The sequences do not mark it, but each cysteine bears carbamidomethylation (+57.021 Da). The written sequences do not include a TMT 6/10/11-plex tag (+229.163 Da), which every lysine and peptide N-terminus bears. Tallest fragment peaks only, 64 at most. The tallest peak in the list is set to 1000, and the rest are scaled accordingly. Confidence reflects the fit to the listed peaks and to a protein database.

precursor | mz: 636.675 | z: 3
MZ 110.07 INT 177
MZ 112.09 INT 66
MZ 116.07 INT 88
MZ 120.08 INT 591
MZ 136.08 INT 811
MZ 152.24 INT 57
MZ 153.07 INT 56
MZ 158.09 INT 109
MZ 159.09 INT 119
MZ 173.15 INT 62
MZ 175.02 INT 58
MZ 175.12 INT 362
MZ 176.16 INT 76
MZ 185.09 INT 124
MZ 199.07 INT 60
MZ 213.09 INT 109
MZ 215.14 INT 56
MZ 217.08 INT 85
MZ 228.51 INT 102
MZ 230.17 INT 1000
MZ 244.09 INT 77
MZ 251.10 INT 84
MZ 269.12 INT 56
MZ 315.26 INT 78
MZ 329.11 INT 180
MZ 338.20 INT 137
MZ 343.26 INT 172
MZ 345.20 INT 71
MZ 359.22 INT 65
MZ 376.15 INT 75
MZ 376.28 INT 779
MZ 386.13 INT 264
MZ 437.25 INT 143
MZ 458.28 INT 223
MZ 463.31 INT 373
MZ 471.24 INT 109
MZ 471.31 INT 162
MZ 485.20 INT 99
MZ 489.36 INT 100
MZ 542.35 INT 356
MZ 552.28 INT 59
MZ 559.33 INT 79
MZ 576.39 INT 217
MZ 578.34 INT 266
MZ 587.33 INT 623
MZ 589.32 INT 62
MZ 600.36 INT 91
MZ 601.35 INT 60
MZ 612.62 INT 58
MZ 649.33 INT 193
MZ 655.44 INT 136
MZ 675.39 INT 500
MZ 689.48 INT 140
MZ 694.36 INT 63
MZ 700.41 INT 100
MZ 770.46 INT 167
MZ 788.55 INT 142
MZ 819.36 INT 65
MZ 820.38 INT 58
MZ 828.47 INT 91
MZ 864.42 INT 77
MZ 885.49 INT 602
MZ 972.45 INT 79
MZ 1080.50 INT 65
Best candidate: IQAIDDYNAPDSK, probability 99%
Mods: only the fixed ones
Chemical formula: C78[13C]8H136N18[15N]2O28
Calculated mass: 1907.0042 Da
Explained intensity: 47%
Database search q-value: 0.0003
Protein: ISWI chromatin-remodeling complex ATPase ISW1 (ISW1, P38144)
Position in protein: 558-570
Taxon: Saccharomyces cerevisiae
Precursor neutral mass: 1907.003 Da
Labelled peaks: immonium Y (136.08), tag ion (230.17), a1 (315.26), y4²⁺ (338.20), b1 (343.26), y1 (376.28), y2 (463.31), b2 (471.31), b3 (542.35), y3 (578.34), b4 (655.44), y4 (675.39), b5 (770.46), b6 (885.49)

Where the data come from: Sample organism: Saccharomyces cerevisiae. The sample: strain: BY4743 (diploid); material: isolated nuclei. The protease here was trypsin. Mass spectrometer used: Q Exactive.